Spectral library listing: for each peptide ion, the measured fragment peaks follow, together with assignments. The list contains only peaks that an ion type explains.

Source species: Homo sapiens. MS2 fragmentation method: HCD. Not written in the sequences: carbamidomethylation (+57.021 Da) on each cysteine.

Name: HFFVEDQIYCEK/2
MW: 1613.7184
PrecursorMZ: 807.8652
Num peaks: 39
120.081 145 imm. F
129.102 92 y1-H2O
130.086 66 y1-NH3
133.043 52 imm. C(cam)
136.075 140 imm. Y
147.112 103 y1
229.118 28 VE internal
244.092 28 DQ internal
257.139 807 a2
267.149 60 FF-CO internal
276.156 82 y2
285.134 999 b2
290.080 45 CE internal
295.143 63 FF internal
324.099 36 YC internal
357.176 29 DQI internal
373.135 30 EDQ internal
414.192 286 b3-H2O
432.202 162 b3
436.185 286 y3
453.143 31 YCE internal
503.276 34 a4
531.271 99 b4
599.248 349 y4
660.316 56 b5
712.332 75 y5
775.341 66 b6
798.862 72 precursor-H2O^2
799.356 81 precursor-NH3^2
823.366 50 y6-NH3
840.392 84 y6
903.396 141 b7
955.418 97 y7
1016.486 130 b8
1084.459 159 y8
1179.547 53 b9
1183.529 185 y9
1330.598 484 y10
1477.663 180 y11
Estimated probability: 99%

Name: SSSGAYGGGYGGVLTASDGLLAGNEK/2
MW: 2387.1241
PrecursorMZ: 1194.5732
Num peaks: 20
216.099 115 SGA internal
244.093 67 b3-H2O
258.145 118 y2-H2O
276.156 95 y2
301.112 83 b4-H2O
372.151 200 b5-H2O
390.157 94 b5
390.203 102 y3
447.223 721 y4
518.255 921 y5
631.339 614 y6
801.455 659 y8
869.346 101 b10-H2O
1003.512 697 y10
1074.542 581 y11
1175.600 999 y12
1288.673 783 y13
1444.775 135 y15
1501.780 759 y16
1835.922 321 y20
Estimated probability: 99%

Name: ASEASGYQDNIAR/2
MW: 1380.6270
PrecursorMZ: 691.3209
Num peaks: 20
102.054 281 imm. E
131.081 96 a2
136.076 128 imm. Y
141.065 171 b2-H2O
159.076 303 b2
173.092 106 EA-CO internal
175.119 110 y1
199.072 55 SE-H2O internal
201.086 55 EA internal
217.082 152 SE internal
246.157 141 y2
270.108 560 b3-H2O
288.118 487 b3
359.157 143 b4
473.287 133 y4
588.308 289 y5
716.367 359 y6
936.451 850 y8
1023.483 999 y9
1094.514 509 y10
Estimated probability: 99%

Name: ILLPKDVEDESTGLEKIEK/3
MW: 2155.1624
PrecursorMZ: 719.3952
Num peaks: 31
102.055 96 imm. E
129.102 391 y1-H2O
130.086 33 y1-NH3
147.112 150 y1
199.180 723 a2
226.154 110 PK internal
227.175 999 b2
258.144 84 y2-H2O
276.156 37 y2
340.258 116 b3
341.181 43 PKD internal
389.239 75 y3
408.745 37 y7^2
459.267 49 y8^2
517.333 50 y4
606.311 180 y16^3
643.998 46 y17^3
646.371 118 y5
684.317 90 PKDVED internal
796.384 46 y14^2
816.484 169 y7
860.436 124 y15^2
899.955 43 y16-H2O^2
908.962 577 y16^2
917.525 113 y8
956.491 47 y17-H2O^2
965.499 222 y17^2
1004.545 97 y9
1005.565 32 b9-H2O
1022.040 35 y18^2
1133.602 92 y10
Estimated probability: 99%

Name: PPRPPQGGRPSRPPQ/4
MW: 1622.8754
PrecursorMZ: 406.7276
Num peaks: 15
195.113 27 b2
244.130 83 y2
254.162 115 PR internal
341.184 50 y3
425.231 36 y12^3
476.260 30 y9^2
477.264 35 y13^3
509.615 999 y14^3
531.776 22 y10-NH3^2
576.322 10 PRPPQ internal
588.815 20 y11^2
628.831 43 y12-NH3^2
637.342 271 y12^2
681.368 78 y6
934.483 12 y9-NH3
Estimated probability: 99%